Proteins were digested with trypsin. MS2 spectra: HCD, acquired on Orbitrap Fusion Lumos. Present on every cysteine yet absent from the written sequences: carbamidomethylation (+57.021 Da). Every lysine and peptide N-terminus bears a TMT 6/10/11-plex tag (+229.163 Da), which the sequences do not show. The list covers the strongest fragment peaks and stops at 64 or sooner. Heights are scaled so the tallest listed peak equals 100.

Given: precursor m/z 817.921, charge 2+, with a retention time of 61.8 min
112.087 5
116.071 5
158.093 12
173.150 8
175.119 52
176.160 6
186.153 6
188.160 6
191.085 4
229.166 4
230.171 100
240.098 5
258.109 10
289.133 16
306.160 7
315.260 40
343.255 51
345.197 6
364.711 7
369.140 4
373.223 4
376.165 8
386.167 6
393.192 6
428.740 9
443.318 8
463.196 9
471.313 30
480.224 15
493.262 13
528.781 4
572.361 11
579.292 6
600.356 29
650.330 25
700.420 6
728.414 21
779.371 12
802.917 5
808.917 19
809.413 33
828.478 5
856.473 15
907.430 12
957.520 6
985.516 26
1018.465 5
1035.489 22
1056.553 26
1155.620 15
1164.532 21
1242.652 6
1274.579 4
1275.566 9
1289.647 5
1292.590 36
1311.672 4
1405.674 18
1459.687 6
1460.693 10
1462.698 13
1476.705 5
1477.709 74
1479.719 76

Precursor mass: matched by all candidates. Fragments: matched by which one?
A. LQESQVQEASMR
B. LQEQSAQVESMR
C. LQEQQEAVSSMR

Answer: C (LQEQQEAVSSMR).

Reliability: 99%
Assignments: 112.087 [imm. R-NH3] | 158.093 [y(1)-NH3] | 175.119 [y(1)] | 230.171 [intact tag] | 240.098 [internal-QE-H2O] | 258.109 [internal-QE] | 289.133 [y(2)-NH3] | 306.160 [y(2)] | 315.260 [a(1)] | 343.255 [b(1)] | 376.165 [y(3)-NH3] | 386.167 [internal-QEQ] | 393.192 [y(3)] | 443.318 [a(2)] | 463.196 [y(4)-NH3] | 471.313 [b(2)] | 480.224 [y(4)] | 572.361 [a(3)] | 579.292 [y(5)] | 600.356 [b(3)] | 650.330 [y(6)] | 700.420 [a(4)] | 728.414 [b(4)] | 779.371 [y(7)] | 808.917 [p-H2O++] | 809.413 [p-NH3++] | 828.478 [a(5)] | 856.473 [b(5)] | 907.430 [y(8)] | 957.520 [a(6)] | 985.516 [b(6)] | 1018.465 [y(9)-NH3] | 1035.489 [y(9)] | 1056.553 [b(7)] | 1155.620 [b(8)] | 1164.532 [y(10)] | 1242.652 [b(9)] | 1274.579 [y(11)-H2O] | 1275.566 [y(11)-NH3] | 1292.590 [y(11)] | 1311.672 [b(10)-H2O]